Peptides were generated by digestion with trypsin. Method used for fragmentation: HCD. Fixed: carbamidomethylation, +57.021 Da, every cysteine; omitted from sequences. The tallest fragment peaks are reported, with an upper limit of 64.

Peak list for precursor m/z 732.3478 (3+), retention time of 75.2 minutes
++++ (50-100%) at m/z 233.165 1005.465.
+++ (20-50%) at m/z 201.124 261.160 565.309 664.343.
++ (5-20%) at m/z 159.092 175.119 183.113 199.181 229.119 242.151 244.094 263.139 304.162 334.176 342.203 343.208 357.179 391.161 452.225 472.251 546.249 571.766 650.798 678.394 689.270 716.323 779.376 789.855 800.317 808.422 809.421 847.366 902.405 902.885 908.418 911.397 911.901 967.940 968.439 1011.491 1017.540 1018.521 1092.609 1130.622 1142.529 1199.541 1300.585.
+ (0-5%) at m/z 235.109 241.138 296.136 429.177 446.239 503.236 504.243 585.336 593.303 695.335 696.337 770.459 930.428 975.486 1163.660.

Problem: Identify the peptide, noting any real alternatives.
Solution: LFLQDFMTGHPEDAFAAER
Estimated confidence: 99%

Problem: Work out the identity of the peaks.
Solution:
m/z 175.119: y1
m/z 233.165: a2
m/z 242.151: int. LQ
m/z 244.094: int. QD
m/z 261.160: b2
m/z 296.136: int. TGH
m/z 304.162: y2
m/z 357.179: int. LQD
m/z 391.161: int. QDF
m/z 446.239: y4
m/z 503.236: y9 2+
m/z 504.243: int. FLQD
m/z 571.766: y10 2+
m/z 593.303: y5
m/z 650.798: y12 2+
m/z 664.343: y6
m/z 716.323: y13 2+
m/z 779.376: y7
m/z 789.855: y14 2+
m/z 847.366: y15 2+
m/z 902.405: b16-NH3 2+
m/z 902.885: y16-NH3 2+
m/z 908.418: y8
m/z 911.397: y16 2+
m/z 911.901: y16 2+ isotope
m/z 967.940: y17 2+
m/z 968.439: y17 2+ isotope
m/z 1005.465: y9
m/z 1142.529: y10
m/z 1199.541: y11
m/z 1300.585: y12